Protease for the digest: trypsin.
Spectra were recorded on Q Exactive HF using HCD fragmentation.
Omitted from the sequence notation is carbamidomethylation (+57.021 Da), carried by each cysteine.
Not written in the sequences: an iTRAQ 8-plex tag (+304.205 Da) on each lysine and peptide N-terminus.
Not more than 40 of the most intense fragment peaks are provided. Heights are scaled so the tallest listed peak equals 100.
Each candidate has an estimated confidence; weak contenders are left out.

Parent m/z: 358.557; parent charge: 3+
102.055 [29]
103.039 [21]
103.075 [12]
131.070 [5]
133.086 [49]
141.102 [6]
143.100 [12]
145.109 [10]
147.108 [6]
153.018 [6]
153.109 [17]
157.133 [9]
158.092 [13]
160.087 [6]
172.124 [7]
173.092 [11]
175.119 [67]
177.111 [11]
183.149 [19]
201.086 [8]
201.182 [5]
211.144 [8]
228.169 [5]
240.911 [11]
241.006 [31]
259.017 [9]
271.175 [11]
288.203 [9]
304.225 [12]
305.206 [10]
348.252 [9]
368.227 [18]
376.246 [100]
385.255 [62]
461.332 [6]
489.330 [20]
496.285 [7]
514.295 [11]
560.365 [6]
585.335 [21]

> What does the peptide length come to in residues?
Peptide length = 7 residues.

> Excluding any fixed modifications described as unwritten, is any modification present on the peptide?
No, none to report.

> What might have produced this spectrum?
ALAEPLR
Certainty: near certain
Other contenders: none

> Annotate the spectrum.
376.246 b1, 175.119 y1, 385.255 y3, 102.055 imm E, 585.335 y5, 489.330 b2, 183.149 int PL-CO, 368.227 y3-NH3, 158.092 y1-NH3, 514.295 y4, 173.092 int AE-CO, 271.175 y2-NH3, 348.252 a1, 288.203 y2, 211.144 int PL, 201.086 int AE, 496.285 y4-H2O, 560.365 b3, 461.332 a2

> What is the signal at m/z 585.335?
The signal at m/z 585.335 corresponds to y5, namely the last 5 residues (AEPLR), charge 1+.